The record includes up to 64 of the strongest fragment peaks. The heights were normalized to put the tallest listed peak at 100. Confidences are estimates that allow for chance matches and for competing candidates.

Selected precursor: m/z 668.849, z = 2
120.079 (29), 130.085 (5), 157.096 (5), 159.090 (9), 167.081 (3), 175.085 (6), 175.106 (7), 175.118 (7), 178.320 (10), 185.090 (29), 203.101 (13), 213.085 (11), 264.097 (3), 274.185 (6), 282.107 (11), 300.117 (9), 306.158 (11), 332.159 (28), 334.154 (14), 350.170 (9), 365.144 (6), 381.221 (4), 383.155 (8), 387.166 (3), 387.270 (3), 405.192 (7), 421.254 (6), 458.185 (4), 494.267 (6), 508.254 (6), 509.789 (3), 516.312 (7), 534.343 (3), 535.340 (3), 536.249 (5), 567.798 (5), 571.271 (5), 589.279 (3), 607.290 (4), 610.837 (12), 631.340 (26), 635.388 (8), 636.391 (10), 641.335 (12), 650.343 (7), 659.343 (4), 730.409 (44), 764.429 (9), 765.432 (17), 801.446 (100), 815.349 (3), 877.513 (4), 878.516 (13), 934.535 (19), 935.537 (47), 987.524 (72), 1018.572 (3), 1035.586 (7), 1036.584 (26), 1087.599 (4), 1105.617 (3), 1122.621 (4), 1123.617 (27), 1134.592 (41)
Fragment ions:
* 175.118 = y1 +R
* 274.185 = y2 +V
* 387.270 = y3 +I
* 516.312 = y4 +E
* 631.340 = y5 +D
* 730.409 = y6 +V
* 801.446 = y7 +A
* 987.524 = y8 +W
* 494.267 = y8^2
* 1134.592 = y9 +F
* 567.798 = y9^2
* 203.101 = b2 +TT
* 350.170 = b3 +F
* 536.249 = b4 +W
* 607.290 = b5 +A
* 185.090 = b2-H2O
* 332.159 = b3-H2O
* 589.279 = b5-H2O
* 175.106 = a2
* 508.254 = a4
* 306.158 = int. FW-CO
* 334.154 = int. FW
* 405.192 = int. FWA
* 120.079 = imm F
* 159.090 = imm W
Rank 1: TTFWAVDEIVR, secure, 99%
Modifications: none
Chemical formula: C62H93N15O18
Monoisotopic mass: 1335.6823 Da
Share of listed intensity explained: 59%
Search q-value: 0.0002
Further peaks fit a co-eluting peptide: DPSTGLETLFVR (2+), giving b2 213.085, b3 300.117, y3 421.254, b5 458.185, b6 571.271, y5 635.388, y6 764.429, y7 877.513, y8 934.535, y9 1035.586

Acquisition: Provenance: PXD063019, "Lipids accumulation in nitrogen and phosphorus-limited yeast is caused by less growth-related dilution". The study's record names Yarrowia lipolytica and Rhodotorula toruloides. Conditions of this sample: strain: IFO0880; material: cells; method: label-free data-dependent acquisition, Orbitrap Fusion Lumos. The enzyme used for digestion was trypsin. Fragmented by HCD.